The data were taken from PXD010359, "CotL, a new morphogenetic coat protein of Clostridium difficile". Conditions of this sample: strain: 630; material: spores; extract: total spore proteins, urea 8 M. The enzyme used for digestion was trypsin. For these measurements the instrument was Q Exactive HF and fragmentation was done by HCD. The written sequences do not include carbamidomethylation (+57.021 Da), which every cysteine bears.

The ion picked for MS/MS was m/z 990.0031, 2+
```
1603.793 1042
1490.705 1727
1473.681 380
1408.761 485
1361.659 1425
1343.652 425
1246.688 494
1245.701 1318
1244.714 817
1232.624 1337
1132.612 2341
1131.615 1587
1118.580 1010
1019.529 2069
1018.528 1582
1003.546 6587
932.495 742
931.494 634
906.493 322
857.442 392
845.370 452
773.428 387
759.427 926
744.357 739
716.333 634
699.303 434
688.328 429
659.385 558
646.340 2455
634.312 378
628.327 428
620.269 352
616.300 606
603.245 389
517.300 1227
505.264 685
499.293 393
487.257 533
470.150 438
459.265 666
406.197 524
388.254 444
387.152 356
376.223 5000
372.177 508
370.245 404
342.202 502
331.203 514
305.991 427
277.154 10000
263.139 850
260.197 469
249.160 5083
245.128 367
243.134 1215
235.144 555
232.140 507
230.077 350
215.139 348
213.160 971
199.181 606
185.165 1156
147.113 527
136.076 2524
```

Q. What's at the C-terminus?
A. The residue is lysine (K).

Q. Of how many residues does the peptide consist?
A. The peptide is 16 residues long.

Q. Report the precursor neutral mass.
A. The value is 1977.992 Da, the product of (m/z − 1.00728) and 2.

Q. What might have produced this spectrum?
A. IYVIEENDPFIEEQIK, near certain, 99%

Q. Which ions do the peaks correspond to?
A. y_1 at 147.113, y_2 at 260.197, y_3 at 388.254, y_4 at 517.300, y_5 at 646.340, y_6 at 759.427, y_7 at 906.493, y_8 at 1003.546, y_9 at 1118.580, y_10 at 1232.624, y_11 at 1361.659, y_12 at 1490.705, y_13 at 1603.793, b_2 at 277.154, b_3 at 376.223, y_3-H2O at 370.245, y_4-H2O at 499.293, y_5-H2O at 628.327, y_11-H2O at 1343.652, y_12-NH3 at 1473.681, a_2 at 249.160, internal VI-CO at 185.165, internal VI at 213.160, internal IE-CO at 215.139, internal ND at 230.077, internal YV-CO at 235.144, internal IE at 243.134, internal PF at 245.128, internal YV at 263.139, internal IEE at 372.177, internal EEQ at 387.152, internal PFIE at 487.257, internal YVIE at 505.264, internal PFIEE at 616.300, internal PFIEEQ at 744.357, imm Y at 136.076
Looks chimeric with: LLDNNYILSSANSINIGR, 2+, precursor 989.02. Ions: y_2 at 232.140, b_3 at 342.202, y_4 at 459.265, y_6 at 659.385, y_7 at 773.428, y_9 at 931.494, y_10 at 1018.528, y_11 at 1131.615